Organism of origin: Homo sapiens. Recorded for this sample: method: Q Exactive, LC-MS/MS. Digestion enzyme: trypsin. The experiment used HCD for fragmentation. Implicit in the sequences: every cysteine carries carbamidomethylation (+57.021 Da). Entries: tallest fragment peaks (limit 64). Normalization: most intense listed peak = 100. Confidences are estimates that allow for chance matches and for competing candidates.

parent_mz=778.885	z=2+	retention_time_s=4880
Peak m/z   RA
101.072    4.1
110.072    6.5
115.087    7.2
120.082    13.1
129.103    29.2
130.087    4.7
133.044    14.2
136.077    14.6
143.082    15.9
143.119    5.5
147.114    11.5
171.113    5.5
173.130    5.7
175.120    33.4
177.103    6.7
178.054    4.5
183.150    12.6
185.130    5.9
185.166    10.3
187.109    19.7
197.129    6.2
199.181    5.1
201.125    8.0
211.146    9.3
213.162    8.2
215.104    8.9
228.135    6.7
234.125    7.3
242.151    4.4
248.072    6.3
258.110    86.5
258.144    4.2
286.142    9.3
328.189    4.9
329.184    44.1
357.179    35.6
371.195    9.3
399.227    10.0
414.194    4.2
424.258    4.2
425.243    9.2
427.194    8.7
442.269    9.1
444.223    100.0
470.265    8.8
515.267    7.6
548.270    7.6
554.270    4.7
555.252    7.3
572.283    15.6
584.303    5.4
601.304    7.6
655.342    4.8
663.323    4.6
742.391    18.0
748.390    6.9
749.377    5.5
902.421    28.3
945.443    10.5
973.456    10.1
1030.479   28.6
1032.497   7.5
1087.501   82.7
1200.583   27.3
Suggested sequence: AAN[Deamidated]VLGGACGLQPGDR, probability 99%
PTMs: deamidation on N3 | Calculated monoisotopic mass: 1555.7413 Da | Protein: Acyl-coenzyme A synthetase ACSM5, mitochondrial (ACSM5, Q6NUN0) | Organism: Homo sapiens | Residues the ladder does not order: G10-L11, P13-D15
Identified fragments: Q immonium 101.072 | a2 115.087 | C(cam) immonium 133.044 | b2 143.082 | int(LG-CO) 143.119 | int(LG) 171.113 | y1 175.120 | int(VL-CO) 185.166 | int(N[Deamidated]V-CO) 187.109 | int(VL) 213.162 | int(N[Deamidated]V) 215.104 | int(LGG) 228.135 | int(LQ) 242.151 | b3 258.110 | int(AN[Deamidated]V) 286.142 | int(N[Deamidated]VL) 328.189 | a4 329.184 | b4 357.179 | int(AN[Deamidated]VL) 399.227 | y4-NH3 427.194 | a5 442.269 | y4 444.223 | b5 470.265 | y5-H2O 554.270 | y5-NH3 555.252 | y5 572.283 | b7 584.303 | b8 655.342 | y7 742.391 | y8 902.421 | y9 973.456 | y10 1030.479 | y11 1087.501 | y12 1200.583